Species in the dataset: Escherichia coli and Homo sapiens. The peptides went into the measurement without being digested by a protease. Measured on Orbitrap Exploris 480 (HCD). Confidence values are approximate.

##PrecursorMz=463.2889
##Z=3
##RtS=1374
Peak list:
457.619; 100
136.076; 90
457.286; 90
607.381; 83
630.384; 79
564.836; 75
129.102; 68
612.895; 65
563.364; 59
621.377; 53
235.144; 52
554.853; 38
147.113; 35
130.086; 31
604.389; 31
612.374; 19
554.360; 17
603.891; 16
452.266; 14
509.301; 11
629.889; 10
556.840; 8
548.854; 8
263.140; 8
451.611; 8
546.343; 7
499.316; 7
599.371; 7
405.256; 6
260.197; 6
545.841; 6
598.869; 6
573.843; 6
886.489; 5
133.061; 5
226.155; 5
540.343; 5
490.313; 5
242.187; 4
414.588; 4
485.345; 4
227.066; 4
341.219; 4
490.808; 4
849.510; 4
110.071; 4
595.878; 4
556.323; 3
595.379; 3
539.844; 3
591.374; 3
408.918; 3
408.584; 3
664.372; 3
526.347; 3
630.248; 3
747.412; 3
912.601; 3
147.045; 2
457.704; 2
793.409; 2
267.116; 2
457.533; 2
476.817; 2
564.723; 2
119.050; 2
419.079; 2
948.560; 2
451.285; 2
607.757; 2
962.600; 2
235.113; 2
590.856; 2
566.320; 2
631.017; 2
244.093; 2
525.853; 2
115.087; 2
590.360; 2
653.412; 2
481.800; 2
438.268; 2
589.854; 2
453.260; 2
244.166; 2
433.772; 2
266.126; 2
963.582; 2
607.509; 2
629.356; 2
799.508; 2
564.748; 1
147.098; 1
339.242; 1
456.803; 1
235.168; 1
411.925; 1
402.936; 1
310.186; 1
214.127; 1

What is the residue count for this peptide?
Number of residues: 12.

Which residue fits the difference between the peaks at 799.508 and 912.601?
Taking the difference yields 113.093, in agreement with leucine or isoleucine (L/I), residue mass 113.084.

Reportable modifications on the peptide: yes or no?
None.

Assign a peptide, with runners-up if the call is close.
YVGRLSARPKLK - 0.99

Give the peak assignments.
y1-18	129.102
y1-17	130.086
Imm-Y	136.076
y1	147.113
internal-PK	226.155
a2	235.144
y2-18	242.187
y2	260.197
b2	263.140
internal-PKL	339.242
b8^2	452.266
y8^2	456.803
p-18^3	457.286
p-17^3	457.619
y4	485.345
y9-18^2	525.853
y9-17^2	526.347
y10-18^2	554.360
y10-17^2	554.853
b10-17^2	556.323
y10^2	563.364
b10^2	564.836
y11-18^2	603.891
y11-17^2	604.389
b11-18^2	612.374
y11^2	612.895
b11^2	621.377
b7	747.412
y7	799.508
b8-17	886.489
y8	912.601

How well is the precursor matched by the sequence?
m/z (calc) = 463.2893; error = -0.8 ppm.

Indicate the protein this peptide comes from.
Glutathione S-transferase P (GSTP1, P09211, Homo sapiens), residues 180 to 191.